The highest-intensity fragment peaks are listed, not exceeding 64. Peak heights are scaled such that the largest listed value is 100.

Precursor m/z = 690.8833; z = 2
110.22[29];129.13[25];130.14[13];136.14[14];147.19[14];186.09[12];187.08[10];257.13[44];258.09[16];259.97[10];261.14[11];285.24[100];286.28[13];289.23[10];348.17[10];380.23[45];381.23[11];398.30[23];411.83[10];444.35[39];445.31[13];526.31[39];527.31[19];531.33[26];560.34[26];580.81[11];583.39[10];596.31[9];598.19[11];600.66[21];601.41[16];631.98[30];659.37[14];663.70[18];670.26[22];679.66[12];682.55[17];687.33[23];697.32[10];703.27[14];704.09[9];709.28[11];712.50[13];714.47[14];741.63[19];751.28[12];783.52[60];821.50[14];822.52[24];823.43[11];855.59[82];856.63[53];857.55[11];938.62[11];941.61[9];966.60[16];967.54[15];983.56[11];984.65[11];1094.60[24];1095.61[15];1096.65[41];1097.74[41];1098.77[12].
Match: HFLQPAGVSPSLK
Probability: 99%
Competing matches: nothing close
PTMs: none
Formula: C64H101N17O17
Matched intensity: 42%
Cleavages seen: 7 of 12
Measured neutral mass: 1379.752 Da
Order not shown by the fragments: H1-F2, P5-A6, G7-V8, P10-L12
Fragment annotation:
b2: 285.24
y9: 855.59
y9 M+1: 856.63
a2: 257.13
y11: 1096.65
b4: 526.31
y4: 444.35
y5: 531.33
y1-H2O: 129.13
a8: 822.52
b3: 398.30
y7: 687.33
y10-NH3: 966.60
y1: 147.19
y4 M+1: 445.31
y10: 983.56

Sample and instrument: Enzyme used for proteolysis: trypsin. How were the spectra acquired? On Orbitrap Fusion, using HCD. Fragments were measured at unit resolution, so match them within 0.5 m/z.